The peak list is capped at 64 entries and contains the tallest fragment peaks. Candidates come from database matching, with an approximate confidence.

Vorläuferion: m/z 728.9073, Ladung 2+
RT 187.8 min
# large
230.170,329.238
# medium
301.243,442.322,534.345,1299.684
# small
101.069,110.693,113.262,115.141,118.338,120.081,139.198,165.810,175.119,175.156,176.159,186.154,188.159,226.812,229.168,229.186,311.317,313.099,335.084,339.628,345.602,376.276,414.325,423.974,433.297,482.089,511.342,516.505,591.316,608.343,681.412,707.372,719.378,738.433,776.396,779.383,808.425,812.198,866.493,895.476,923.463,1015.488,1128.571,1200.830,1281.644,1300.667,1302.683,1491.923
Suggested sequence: [TMT6plex]-VIC[Methylthio]QGFTGK[TMT6plex], secure, 99%
Modifications: a TMT 6/10/11-plex tag on the N-terminus, methylthio (MMTS) blocking on C3 and a TMT 6/10/11-plex tag on K9
Chemical formula: C59[13C]8H111N13[15N]2O16S2
Calculated mass: 1455.7984 Da
Backbone bonds with an ion: 8 of 8
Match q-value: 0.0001
Precursor neutral mass: 1455.800 Da
Residues the ladder does not order: none
Explained peaks:
120.08  F immonium
230.17  cleaved tag
301.24  a1
329.24  b1
335.08  internal C[Methylthio]QG
376.28  y1
414.33  a2
433.30  y2
442.32  b2
534.35  y3
591.32  b3
681.41  y4
719.38  b4
738.43  y5
776.40  b5
866.49  y6
895.48  a6
923.46  b6
1015.49  y7
1128.57  y8

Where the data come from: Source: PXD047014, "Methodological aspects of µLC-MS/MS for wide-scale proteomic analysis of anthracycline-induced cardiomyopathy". The sample was obtained from Oryctolagus cuniculus. The study tests whether microflow LC-MS/MS can replace nanoflow LC-MS/MS for deep TMT-based proteomics, applied to rabbit left ventricular myocardium from severe daunorubicin-induced cardiomyopathy. Three daunorubicin-treated and three saline control rabbits were TMT-labelled, pooled, and analysed after 1D or 2D (high-pH fractionation) separation. Recorded for this sample: strain: New Zealand White; material: left ventricular myocardium; tmt channels: daunorubicin-treated and saline control, 3 animals each. Peptides were produced with trypsin as the protease. The measurements used Q Exactive as the mass spectrometer and HCD for fragmentation.